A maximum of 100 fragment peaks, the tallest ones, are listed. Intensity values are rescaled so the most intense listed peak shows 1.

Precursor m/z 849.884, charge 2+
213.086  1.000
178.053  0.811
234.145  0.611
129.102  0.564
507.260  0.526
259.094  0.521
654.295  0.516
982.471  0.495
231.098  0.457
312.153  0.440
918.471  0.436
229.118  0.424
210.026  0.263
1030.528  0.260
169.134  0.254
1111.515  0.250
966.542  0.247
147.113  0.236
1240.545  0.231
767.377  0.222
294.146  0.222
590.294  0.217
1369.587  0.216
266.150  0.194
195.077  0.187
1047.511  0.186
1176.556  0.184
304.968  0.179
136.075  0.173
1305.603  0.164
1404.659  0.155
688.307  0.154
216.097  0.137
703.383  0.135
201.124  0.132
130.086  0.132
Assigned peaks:
ion	m/z
y1 +K	147.113
y2 +S	234.145
y4 +C[+57.0215]L	507.260
y5 +M[+15.9949]	654.295
y6 +I	767.377
y8 +SQ	982.471
y9 +E	1111.515
y10 +E	1240.545
y11 +E	1369.587
b2 +ET	231.098
y1-H2O	129.102
y1-NH3	130.086
y5-CH4SO	590.294
y6-CH4SO	703.383
y8-CH4SO	918.471
y9-CH4SO	1047.511
y10-CH4SO	1176.556
y11-CH4SO	1305.603
y12-CH4SO	1404.659
b2-H2O	213.086
b3-H2O	312.153
internal-TV	201.124
internal-SQ	216.097
internal-VE	229.118
internal-EE	259.094
Putative peptide: ETVEEESQIM[+15.9949]C[+57.0215]LSK
Posterior probability: 0.99
Elemental formula: C68H115N17O29S2 | Matched intensity: 74% | Backbone bonds with an ion: 10 of 13 | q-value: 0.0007 | Neutral mass: 1697.753 Da | Stretches of unproven order: E1-T2, S7-Q8, C11-L12

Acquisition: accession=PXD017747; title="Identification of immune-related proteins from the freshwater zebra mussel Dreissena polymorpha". In terms of species, the sample is from Dreissena polymorpha. The proteins were cleaved with trypsin. Instrument: Q Exactive HF.